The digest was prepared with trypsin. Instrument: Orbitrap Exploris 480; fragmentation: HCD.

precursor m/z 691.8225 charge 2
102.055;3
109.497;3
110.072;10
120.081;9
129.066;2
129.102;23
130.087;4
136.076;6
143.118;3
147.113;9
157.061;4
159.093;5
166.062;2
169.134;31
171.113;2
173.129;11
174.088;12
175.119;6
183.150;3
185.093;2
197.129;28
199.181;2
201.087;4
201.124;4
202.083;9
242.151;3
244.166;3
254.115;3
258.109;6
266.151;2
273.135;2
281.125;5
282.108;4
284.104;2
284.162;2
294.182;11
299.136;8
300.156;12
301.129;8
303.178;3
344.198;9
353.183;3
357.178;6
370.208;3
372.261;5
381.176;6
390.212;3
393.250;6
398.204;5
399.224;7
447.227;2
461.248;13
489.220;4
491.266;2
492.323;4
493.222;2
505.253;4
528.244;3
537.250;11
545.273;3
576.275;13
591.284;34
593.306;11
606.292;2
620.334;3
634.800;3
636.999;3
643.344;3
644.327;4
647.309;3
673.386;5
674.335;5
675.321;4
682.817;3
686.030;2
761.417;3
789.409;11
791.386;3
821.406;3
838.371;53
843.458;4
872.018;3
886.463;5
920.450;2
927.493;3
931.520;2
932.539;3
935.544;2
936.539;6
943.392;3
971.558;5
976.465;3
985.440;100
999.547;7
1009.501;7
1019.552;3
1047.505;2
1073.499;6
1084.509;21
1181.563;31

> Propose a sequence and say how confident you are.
{"NSPVFFDDASGAR": 0.99}

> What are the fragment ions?
175.119 is y1; 303.178 is y3; 390.212 is y4; 461.248 is y5; 576.275 is y6; 838.371 is y8; 985.440 is y9; 493.222 is y9²⁺; 1084.509 is y10; 1181.563 is y11; 591.284 is y11²⁺; 634.800 is y12²⁺; 202.083 is b2; 299.136 is b3; 398.204 is b4; 545.273 is b5; 281.125 is b3-H2O; 282.108 is b3-NH3; 381.176 is b4-NH3; 528.244 is b5-NH3; 674.335 is b6-H2O; 675.321 is b6-NH3; 174.088 is a2; 370.208 is a4; 682.817 is precursor-H2O²⁺; 129.066 is GA internal; 169.134 is PV-CO internal; 185.093 is SP internal; 197.129 is PV internal; 266.151 is SPV-H2O internal; 284.162 is SPV internal; 344.198 is PVF internal; 491.266 is PVFF internal; 606.292 is PVFFD internal; 120.081 is imm(F)
Likely co-fragmented peptide: ADTIKYEPEWGDLADPKK (3+), giving 147.113 is y1; 372.261 is y3; 821.406 is b7; 843.458 is y8; 1047.505 is b9